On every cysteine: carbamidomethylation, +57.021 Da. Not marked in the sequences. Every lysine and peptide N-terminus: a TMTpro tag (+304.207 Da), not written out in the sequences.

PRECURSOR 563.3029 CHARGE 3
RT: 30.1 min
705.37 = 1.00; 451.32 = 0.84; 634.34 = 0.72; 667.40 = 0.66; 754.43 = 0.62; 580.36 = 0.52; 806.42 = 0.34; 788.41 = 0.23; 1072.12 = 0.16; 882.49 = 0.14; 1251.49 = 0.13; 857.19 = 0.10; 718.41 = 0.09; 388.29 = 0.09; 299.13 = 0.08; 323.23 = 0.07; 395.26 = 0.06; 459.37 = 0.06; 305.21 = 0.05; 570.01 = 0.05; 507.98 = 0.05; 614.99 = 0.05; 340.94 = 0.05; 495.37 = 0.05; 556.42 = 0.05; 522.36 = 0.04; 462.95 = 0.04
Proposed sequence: EEAATQSSEK - very high, 99%
Chemical formula: C58[13C]14H120N14[15N]4O27 | Monoisotopic mass: 1686.8921 Da | Mass error: -3.1 ppm | Share of listed intensity explained: 81% | Bonds covered: 7 of 9 | Protein: Trafficking protein particle complex subunit 8 (TRAPPC8, Q9Y2L5) | Protein positions: 1166-1175 | Precursor neutral mass: 1686.887 Da
Marked peaks:
705.37 = 1.00 = b4; 451.32 = 0.84 = y1; 634.34 = 0.72 = b3; 667.40 = 0.66 = y3; 754.43 = 0.62 = y4; 580.36 = 0.52 = y2; 806.42 = 0.34 = b5; 788.41 = 0.23 = b5-18; 1072.12 = 0.16 = ?; 882.49 = 0.14 = y5; 1251.49 = 0.13 = ?; 857.19 = 0.10 = ?; 718.41 = 0.09 = ?; 388.29 = 0.09 = ?; 299.13 = 0.08 = ?; 323.23 = 0.07 = ?; 395.26 = 0.06 = ?; 459.37 = 0.06 = ?; 305.21 = 0.05 = cleaved tag; 570.01 = 0.05 = ?; 507.98 = 0.05 = ?; 614.99 = 0.05 = ?; 340.94 = 0.05 = ?; 495.37 = 0.05 = ?; 556.42 = 0.05 = ?; 522.36 = 0.04 = ?; 462.95 = 0.04 = ?

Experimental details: Sample origin: Homo sapiens. Conditions of this sample: run type: fraction series; extract: whole proteome (no phospho-enrichment); tmt channels: vehicle (DMSO) or ALK inhibitor (AL1), monoculture or coculture with fibroblasts, 4 replicates each; fraction: 04. The proteins had been digested by trypsin. Measured on Q Exactive.